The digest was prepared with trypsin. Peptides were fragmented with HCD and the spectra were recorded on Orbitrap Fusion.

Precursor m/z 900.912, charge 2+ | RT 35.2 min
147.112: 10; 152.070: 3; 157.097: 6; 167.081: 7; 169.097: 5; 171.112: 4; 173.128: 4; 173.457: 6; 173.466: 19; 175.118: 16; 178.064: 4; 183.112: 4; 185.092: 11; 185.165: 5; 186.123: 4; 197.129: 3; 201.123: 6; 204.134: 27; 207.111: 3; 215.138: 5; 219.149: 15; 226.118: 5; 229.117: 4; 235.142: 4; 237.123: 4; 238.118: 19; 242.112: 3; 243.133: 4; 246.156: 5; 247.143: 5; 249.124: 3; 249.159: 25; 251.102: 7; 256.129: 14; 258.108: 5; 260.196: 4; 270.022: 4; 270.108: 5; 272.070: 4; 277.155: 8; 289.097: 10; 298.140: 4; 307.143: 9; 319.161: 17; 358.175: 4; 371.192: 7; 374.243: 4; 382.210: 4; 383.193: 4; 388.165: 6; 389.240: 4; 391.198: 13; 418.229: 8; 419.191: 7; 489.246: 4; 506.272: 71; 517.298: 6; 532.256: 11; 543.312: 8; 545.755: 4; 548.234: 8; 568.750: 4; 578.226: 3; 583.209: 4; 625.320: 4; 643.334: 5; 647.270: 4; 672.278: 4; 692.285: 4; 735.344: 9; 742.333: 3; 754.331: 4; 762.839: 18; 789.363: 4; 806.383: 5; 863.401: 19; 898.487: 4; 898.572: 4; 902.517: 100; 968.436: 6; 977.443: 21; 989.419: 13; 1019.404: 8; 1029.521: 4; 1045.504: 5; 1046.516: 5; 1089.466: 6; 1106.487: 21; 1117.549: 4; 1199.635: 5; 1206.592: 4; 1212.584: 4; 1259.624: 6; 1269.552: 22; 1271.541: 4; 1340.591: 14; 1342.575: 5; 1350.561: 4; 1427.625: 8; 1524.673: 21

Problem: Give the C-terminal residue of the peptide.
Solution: R, that is, arginine.

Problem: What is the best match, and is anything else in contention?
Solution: YLPSAYENGANDPYAR - 99%

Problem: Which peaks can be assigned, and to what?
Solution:
- y_1, 175.12
- internal PSA-H2O, 238.12
- y_2, 246.16
- a_2, 249.16
- internal PSA, 256.13
- b_2, 277.16
- internal PSAY, 419.19
- y_4-NH3, 489.25
- y_4, 506.27
- internal PSAYE, 548.23
- y_6, 735.34
- y_14-NH3^2+, 754.33
- y_14^2+, 762.84
- y_7, 806.38
- y_8, 863.40
- y_9, 977.44
- y_10-NH3, 1089.47
- y_10, 1106.49
- y_11, 1269.55
- y_12, 1340.59
- y_13, 1427.63
- y_14, 1524.67

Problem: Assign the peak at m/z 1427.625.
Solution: m/z 1427.625 is y_13: the last 13 residues (SAYENGANDPYAR), charge 1+.

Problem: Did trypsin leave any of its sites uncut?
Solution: No.

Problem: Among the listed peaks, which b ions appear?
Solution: b2.

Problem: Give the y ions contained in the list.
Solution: y1, y2, y4, y6, y7, y8, y9, y10, y11, y12, y13 and y14.